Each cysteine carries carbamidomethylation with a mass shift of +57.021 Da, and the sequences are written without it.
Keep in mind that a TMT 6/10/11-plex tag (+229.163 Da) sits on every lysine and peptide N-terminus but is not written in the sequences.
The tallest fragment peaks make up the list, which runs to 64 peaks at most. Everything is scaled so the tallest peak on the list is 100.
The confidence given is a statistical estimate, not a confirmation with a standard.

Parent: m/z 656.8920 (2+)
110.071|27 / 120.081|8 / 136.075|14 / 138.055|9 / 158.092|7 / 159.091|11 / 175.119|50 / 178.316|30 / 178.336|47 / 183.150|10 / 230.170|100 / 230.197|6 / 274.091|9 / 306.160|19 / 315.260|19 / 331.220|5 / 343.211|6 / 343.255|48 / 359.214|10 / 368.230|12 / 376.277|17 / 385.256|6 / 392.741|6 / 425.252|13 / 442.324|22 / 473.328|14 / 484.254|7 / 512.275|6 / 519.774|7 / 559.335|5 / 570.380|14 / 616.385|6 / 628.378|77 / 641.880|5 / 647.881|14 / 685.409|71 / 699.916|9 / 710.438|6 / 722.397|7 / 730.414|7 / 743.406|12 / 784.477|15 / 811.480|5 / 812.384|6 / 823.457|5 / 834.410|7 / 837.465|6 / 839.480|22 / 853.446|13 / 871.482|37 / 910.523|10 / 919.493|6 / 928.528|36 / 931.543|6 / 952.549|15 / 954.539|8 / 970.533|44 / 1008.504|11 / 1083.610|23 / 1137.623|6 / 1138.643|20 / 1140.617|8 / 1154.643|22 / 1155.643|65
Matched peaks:
m/z 158.09: y1-NH3
m/z 175.12: y1
m/z 230.17: cleaved tag
m/z 315.26: a1
m/z 343.26: b1
m/z 368.23: y3-NH3
m/z 385.26: y3
m/z 425.25: y4-NH3
m/z 442.32: b2
m/z 570.38: b3
m/z 628.38: y6
m/z 685.41: b4
m/z 743.41: y7
m/z 784.48: b5
m/z 853.45: y8-H2O
m/z 910.52: b7-H2O
m/z 928.53: b7
m/z 970.53: y9
Likeliest peptide: LVQDVSGPLR
Conf.: 0.99
Modifications: only the fixed ones | Elemental formula: C55[13C]4H102N15[15N]O17 | Calculated mass: 1311.7713 Da | Error: -1.4 ppm | Share of listed intensity explained: 48% | Bonds covered: 7 of 9 | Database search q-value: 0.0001 | Protein match: Isoform 3 of Na(+)/H(+) exchange regulatory cofactor NHE-RF2 (NHERF2, Q15599-3) | Order not shown by the fragments: S6-G7, P8-L9

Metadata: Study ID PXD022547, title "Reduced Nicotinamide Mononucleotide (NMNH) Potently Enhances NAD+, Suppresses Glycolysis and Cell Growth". Sample origin: Homo sapiens. Sample details: material: cultured cells. Proteins were proteolysed with trypsin. Fragmentation was carried out by HCD, with Orbitrap Fusion Lumos as the instrument.